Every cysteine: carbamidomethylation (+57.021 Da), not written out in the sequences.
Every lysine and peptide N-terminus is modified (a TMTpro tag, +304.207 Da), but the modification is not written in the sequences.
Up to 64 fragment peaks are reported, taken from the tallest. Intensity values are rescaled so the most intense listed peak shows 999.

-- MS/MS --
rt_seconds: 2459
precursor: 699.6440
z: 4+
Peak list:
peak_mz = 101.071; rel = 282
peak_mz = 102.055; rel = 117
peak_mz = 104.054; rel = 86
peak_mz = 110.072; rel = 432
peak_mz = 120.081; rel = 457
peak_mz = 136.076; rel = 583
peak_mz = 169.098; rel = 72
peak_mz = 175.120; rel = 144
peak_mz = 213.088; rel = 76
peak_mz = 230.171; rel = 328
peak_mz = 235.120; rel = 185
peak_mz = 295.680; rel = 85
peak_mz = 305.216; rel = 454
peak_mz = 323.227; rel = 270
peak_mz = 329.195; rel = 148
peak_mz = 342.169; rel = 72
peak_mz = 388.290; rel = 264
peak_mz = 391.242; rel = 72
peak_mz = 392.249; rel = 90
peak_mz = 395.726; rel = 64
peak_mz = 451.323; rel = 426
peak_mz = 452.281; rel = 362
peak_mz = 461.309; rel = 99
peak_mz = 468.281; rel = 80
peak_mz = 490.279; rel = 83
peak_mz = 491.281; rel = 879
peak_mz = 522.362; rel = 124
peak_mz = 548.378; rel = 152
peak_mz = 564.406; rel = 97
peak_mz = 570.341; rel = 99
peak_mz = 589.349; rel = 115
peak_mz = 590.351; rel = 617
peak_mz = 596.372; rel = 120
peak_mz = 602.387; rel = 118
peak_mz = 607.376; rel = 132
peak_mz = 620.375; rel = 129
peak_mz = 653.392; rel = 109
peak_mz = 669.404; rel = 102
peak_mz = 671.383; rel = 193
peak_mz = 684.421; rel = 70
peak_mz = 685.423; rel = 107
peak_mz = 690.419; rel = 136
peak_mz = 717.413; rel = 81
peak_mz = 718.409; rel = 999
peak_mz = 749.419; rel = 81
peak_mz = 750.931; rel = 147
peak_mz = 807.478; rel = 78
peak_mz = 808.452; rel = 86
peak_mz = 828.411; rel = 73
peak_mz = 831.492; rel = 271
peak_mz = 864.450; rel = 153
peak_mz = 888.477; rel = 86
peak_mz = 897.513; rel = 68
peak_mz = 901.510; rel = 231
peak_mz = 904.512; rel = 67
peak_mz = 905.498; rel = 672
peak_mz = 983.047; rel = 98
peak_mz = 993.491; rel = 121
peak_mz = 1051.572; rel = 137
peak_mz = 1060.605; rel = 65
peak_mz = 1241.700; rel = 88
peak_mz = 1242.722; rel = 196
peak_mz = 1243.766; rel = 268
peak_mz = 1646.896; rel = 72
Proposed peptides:
1. ADVQLYGMIYKPHTLQPGR | 0.99
Modified residues: only the fixed ones | Calculated monoisotopic mass: 2794.5449 Da | Bonds covered: 15 of 18 | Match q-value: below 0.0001 | Source protein: Dipeptidyl peptidase 9 (Dpp9, Q8BVG4) | Location: 616-634 | Organism: Mus musculus | Precursor neutral mass: 2794.547 Da
Fragment annotation: 175.12 y1, 329.20 y3, 570.34 y5, 671.38 y6, 808.45 y7, 905.50 y8, 669.40 y9^2+, 750.93 y10^2+, 807.48 y11^2+, 901.51 y13^2+, 983.05 y14^2+, 491.28 b2, 590.35 b3, 718.41 b4, 831.49 b5, 1051.57 b7, 395.73 y7-H2O^2+, 888.48 y8-NH3, 235.12 internal PH, 596.37 internal YK, 101.07 imm Q, 104.05 imm M, 110.07 imm H, 136.08 imm Y, 305.22 whole tag

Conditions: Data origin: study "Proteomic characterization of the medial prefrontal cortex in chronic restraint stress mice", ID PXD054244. Sample origin: Mus musculus. Sample conditions: material: medial prefrontal cortex. Proteolytic enzyme: trypsin. Source instrument: Orbitrap Fusion Lumos.